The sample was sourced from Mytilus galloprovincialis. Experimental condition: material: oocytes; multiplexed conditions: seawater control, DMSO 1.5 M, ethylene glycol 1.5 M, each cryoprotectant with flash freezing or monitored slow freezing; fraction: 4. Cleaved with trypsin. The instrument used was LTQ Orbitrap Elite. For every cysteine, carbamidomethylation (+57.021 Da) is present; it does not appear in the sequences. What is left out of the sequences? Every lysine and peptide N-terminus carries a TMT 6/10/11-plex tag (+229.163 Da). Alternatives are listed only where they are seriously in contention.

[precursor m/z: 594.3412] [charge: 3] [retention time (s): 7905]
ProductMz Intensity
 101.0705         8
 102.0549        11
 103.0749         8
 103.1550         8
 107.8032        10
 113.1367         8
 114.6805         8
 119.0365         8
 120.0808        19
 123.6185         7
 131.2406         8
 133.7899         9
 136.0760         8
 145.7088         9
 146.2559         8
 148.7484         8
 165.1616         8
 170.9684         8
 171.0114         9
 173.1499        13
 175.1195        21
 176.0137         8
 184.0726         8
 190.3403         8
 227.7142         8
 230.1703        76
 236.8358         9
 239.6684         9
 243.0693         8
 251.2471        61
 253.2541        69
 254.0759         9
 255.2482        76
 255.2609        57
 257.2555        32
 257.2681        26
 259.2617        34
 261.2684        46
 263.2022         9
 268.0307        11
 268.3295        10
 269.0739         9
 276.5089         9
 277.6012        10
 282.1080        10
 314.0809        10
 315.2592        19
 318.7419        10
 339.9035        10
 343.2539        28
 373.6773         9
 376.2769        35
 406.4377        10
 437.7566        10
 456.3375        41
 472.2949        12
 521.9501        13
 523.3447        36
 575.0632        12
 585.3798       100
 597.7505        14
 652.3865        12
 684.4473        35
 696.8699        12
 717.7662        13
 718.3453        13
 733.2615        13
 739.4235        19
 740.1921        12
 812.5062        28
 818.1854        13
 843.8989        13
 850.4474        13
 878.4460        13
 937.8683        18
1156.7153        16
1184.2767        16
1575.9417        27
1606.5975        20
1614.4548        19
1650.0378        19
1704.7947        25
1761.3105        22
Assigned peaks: 101.0705 (imm Q), 102.0549 (imm E), 120.0808 (imm F), 230.1703 (tag ion), 315.2592 (a1+), 343.2539 (b1+), 376.2769 (y1+), 456.3375 (b2+), 523.3447 (y2+), 585.3798 (b3+), 652.3865 (y3+), 684.4473 (b4+), 739.4235 (y4+), 812.5062 (b5+), 850.4474 (y5-H2O+)
Suggested sequence: LLEVQTESEFK [very strong, 99%]
Modified residues: only the fixed ones
Formula: C75[13C]8H135N15[15N]2O25
Precursor mass error: -0.4 ppm
Share of listed intensity explained: 30%
Cleavages seen: 9 of 10
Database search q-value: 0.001
From protein: Solute carrier family 4 (Sodium borate transporter), member 11 (MGAL_10B081060, A0A8B6GNB0)
Position in protein: 253-263
Taxon: Mytilus galloprovincialis
Residues whose order the peaks leave open: T6-E7